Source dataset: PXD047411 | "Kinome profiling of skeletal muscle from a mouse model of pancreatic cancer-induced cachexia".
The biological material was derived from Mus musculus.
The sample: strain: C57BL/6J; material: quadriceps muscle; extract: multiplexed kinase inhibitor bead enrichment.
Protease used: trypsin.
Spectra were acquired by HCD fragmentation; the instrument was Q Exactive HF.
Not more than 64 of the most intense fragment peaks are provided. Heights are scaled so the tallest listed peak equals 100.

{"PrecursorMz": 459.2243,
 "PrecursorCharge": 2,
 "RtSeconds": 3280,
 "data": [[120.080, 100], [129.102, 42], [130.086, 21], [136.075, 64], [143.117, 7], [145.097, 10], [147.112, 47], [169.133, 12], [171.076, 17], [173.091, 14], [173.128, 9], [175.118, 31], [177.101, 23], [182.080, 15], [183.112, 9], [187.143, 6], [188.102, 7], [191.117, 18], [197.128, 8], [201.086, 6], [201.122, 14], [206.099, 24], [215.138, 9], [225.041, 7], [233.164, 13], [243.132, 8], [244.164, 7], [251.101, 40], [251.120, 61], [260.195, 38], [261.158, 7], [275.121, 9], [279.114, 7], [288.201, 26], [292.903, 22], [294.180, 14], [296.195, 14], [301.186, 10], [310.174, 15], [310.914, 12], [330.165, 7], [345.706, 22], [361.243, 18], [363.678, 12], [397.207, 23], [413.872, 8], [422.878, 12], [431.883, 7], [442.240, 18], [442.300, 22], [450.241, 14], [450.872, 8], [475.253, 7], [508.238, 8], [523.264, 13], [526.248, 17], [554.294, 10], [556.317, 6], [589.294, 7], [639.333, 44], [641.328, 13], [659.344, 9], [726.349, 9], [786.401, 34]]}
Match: MFLESYK
P(correct): 0.99
Molecular formula: C43H64N8O12S
Monoisotopic mass: 916.4364 Da
Precursor mass error: -2.6 ppm
Intensity explained: 42%
Bond coverage: 6 of 6
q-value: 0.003
Observed mass: 916.434 Da
Cleavage: one end was not made by the enzyme
Order taken from the database: none
Marked peaks: 120.080 (imm. F), 129.102 (y1-H2O), 130.086 (y1-NH3), 136.075 (imm. Y), 147.112 (y1), 251.120 (a2), 279.114 (b2), 310.174 (y2), 330.165 (int LES), 397.207 (y3), 508.238 (y4-H2O), 526.248 (y4), 639.333 (y5), 786.401 (y6)